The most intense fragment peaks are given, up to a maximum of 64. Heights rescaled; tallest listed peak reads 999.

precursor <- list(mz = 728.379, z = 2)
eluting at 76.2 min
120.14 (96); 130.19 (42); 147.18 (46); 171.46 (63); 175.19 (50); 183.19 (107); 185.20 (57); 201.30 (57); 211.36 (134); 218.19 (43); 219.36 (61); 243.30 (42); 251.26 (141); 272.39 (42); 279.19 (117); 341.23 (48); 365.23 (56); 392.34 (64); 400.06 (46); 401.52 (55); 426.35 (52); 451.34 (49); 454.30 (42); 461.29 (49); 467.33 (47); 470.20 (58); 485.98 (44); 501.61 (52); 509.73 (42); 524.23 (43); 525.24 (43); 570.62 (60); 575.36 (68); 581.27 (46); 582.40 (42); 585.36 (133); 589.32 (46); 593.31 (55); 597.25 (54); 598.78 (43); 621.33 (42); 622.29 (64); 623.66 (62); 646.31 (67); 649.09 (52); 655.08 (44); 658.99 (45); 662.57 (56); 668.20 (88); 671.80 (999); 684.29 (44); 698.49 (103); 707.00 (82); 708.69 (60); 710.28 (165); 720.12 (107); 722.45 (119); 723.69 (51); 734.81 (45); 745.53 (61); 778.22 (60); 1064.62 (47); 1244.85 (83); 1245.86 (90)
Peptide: DYLSAGAETFLLR
Estimated probability: 99%
Mods: none
Molecular formula: C66H102N16O21
Theoretical neutral mass: 1454.7405 Da
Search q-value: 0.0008
From protein: DNA repair endonuclease XPF (Ercc4, Q9QZD4)
Location: 422-434
Organism: Mus musculus
Precursor neutral mass: 1454.743 Da
Ion assignments:
175.19	y1
1064.62	y10
279.19	b2
392.34	b3
461.29	b4-H2O
251.26	a2
451.34	a4
120.14	imm(F)

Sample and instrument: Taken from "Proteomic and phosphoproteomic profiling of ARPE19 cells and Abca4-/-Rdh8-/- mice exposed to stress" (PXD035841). Organisms in this study: Homo sapiens and Mus musculus. Sample details: genotype: Abca4-/-Rdh8-/- double knockout; material: retina. Protease used: trypsin. These are HCD spectra acquired on Orbitrap Fusion Lumos. Fragment tolerance: 0.5 m/z.